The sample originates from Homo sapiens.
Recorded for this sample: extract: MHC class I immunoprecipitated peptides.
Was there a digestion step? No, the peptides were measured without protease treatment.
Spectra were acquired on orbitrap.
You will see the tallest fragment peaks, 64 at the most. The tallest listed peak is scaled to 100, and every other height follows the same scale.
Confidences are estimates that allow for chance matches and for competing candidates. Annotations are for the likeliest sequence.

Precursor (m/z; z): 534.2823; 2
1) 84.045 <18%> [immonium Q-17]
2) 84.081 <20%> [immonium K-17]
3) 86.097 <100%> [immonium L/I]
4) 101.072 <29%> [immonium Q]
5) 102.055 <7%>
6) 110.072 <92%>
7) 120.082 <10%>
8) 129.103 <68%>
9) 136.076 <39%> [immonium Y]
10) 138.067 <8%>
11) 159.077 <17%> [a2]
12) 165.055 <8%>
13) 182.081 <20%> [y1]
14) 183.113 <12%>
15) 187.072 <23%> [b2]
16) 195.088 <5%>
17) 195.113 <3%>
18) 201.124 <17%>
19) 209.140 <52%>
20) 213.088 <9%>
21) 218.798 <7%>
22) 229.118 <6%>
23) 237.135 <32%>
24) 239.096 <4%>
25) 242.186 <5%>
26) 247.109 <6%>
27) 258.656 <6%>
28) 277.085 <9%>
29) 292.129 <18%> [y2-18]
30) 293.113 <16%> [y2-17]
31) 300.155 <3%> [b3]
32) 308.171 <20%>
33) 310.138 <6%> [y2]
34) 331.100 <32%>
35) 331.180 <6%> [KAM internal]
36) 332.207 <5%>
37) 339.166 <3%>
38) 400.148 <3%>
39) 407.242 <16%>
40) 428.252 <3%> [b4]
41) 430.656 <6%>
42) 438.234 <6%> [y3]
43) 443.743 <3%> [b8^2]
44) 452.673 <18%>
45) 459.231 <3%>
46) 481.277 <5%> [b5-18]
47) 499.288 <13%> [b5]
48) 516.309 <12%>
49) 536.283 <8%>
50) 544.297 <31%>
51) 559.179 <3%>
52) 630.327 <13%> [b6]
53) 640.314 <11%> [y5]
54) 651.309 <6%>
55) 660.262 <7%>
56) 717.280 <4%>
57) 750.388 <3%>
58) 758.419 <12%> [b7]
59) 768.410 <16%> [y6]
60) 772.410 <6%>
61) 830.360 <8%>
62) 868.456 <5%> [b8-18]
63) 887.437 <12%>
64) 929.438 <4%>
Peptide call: DALKAMKQY [very high]
Modified residues: none
Formula: C47H78N12O14S
Calculated monoisotopic mass: 1066.5481 Da
Matched intensity: 41%
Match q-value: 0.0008
Protein: THO complex subunit 4 (ALYREF, Q86V81)
Protein's organism: Homo sapiens
Order not shown by the fragments: D1-A2
Likely co-fragmented peptide: HVIGHIDDY (2+, m/z 534.76): b2 237.14, b4 407.24, b5 544.30, b7 772.41, b8 887.44